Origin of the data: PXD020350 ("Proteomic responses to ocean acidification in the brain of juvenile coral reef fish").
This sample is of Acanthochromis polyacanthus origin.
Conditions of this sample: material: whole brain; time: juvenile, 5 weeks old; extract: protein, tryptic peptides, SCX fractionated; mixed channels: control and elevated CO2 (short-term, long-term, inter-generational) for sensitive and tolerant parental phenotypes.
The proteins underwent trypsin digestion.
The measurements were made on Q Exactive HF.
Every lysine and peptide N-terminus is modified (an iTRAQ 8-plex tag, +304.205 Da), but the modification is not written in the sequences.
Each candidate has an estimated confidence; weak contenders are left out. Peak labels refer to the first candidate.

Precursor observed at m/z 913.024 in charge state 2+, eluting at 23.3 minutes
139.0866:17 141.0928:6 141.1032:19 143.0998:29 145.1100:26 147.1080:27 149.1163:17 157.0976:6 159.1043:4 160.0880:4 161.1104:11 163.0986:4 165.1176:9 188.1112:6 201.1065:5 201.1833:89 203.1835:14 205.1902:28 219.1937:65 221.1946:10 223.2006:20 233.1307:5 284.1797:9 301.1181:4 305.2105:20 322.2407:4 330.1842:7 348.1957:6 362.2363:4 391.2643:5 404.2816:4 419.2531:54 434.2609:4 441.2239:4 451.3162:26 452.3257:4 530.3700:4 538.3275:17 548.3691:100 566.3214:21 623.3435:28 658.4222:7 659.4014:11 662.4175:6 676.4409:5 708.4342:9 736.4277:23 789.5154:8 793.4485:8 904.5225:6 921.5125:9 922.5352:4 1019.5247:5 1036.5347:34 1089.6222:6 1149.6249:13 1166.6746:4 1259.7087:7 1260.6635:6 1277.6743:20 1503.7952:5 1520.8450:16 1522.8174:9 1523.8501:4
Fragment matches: y1 +K = 451.3162; y2 +P = 548.3691; y4 +IQ = 789.5154; y7 +GQD = 1089.6222; y9 +GI = 1259.7087; b1 +N = 419.2531; b2 +F = 566.3214; b3 +G = 623.3435; b4 +I = 736.4277; b5 +G = 793.4485; b6 +Q = 921.5125; b7 +D = 1036.5347; b8 +I = 1149.6249; b9 +Q = 1277.6743; y3-NH3 = 659.4014; b9-NH3 = 1260.6635; a1 = 391.2643; a2 = 538.3275; a4 = 708.4342; intact tag = 305.2105
Top hit: NFGIGQDIQPK
Est. probability: 99%
Alternatives: none
Modifications: only the fixed ones; Monoisotopic mass: 1824.0355 Da; Explained intensity: 44%; Cleavages seen: 10 of 10; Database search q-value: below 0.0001; Organism: Acanthochromis polyacanthus; Neutral mass: 1824.033 Da; Stretches of unproven order: none